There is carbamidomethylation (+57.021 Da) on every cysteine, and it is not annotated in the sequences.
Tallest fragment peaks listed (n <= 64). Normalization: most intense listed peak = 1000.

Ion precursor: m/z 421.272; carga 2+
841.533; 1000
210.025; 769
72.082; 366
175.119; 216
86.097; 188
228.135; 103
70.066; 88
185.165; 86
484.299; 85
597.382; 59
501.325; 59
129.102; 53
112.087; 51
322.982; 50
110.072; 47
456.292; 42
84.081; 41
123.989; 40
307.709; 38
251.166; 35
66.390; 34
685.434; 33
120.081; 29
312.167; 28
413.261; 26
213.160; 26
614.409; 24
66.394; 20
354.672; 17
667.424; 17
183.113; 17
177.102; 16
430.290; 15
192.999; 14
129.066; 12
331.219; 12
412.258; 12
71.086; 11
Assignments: 175.119 [y1 +R], 331.219 [y2 +R], 430.290 [y3 +V], 501.325 [y4 +A], 251.166 [y4 2+], 614.409 [y5 +L], 307.709 [y5 2+], 129.066 [b2 +AG], 228.135 [b3 +V], 412.258 [b5 +LA], 667.424 [b7 +VR], 413.261 [y3-NH3], 484.299 [y4-NH3], 597.382 [y5-NH3], 841.533 [precursor], 72.082 [imm(V)], 86.097 [imm(L/I)], 112.087 [imm(R-NH3)]
Call: AGVLAVRR
ID confidence: 0.99
Formula: C36H68N14O9
Monoisotopic mass: 840.5294 Da
Cleavages seen: 6 of 7
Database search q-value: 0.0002
Source protein: Archaeal thermosome (ths5, A0A060HJE7)
Protein's organism: Nitrososphaera viennensis

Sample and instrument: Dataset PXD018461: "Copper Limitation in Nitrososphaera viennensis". The sample was obtained from Nitrososphaera viennensis EN76. Conditions of this sample: strain: EN76; material: cells; treatment: copper limitation (TETA chelator); time: 13 days; extract: TRIzol protein extract. The digestion used trypsin. Acquisition was done on Q Exactive Plus. These are deconvoluted peaks, so an ion of higher charge, the precursor included, can appear at its 1+ m/z.